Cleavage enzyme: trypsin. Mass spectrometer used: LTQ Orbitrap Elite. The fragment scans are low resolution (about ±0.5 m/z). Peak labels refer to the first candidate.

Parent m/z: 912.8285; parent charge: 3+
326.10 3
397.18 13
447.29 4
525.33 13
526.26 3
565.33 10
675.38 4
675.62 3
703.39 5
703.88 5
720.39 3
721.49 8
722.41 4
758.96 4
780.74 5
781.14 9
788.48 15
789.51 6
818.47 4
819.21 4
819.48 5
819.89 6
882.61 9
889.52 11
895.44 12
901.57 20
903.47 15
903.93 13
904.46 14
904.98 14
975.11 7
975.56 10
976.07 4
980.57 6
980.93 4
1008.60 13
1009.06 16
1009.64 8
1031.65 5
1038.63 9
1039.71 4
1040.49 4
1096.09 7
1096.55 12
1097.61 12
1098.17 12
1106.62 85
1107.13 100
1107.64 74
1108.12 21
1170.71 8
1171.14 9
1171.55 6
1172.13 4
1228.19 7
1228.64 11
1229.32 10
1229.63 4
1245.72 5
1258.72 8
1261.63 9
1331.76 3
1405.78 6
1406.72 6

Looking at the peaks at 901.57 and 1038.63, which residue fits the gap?
Between the peaks lies a gap of 137.06, matching histidine (H), for which the residue mass is 137.06.

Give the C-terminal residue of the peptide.
The residue is lysine (K).

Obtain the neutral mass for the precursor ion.
The value is 2735.464 Da, the product of (m/z − 1.00728) and 3.

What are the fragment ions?
397.18 [b4], 447.29 [y4], 525.33 [b5], 526.26 [b5 iso1], 675.38 [y6], 721.49 [b7], 722.41 [b7 iso1], 781.14 [y21 3+], 788.48 [y7], 789.51 [y7 iso1], 889.52 [y24 3+], 901.57 [y8], 975.11 [b18 2+], 1008.60 [y18 2+], 1031.65 [b19 2+], 1038.63 [y9], 1039.71 [y9 iso1], 1096.55 [b20 2+], 1106.62 [y20 2+], 1170.71 [y21 2+], 1228.64 [y22 2+], 1258.72 [y11], 1331.76 [b13], 1405.78 [y12], 1406.72 [y12 iso1]

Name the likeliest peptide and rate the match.
APIDKPVGPVQTQFGYHIIEVQATK
How sure: 0.99
Runners-up: -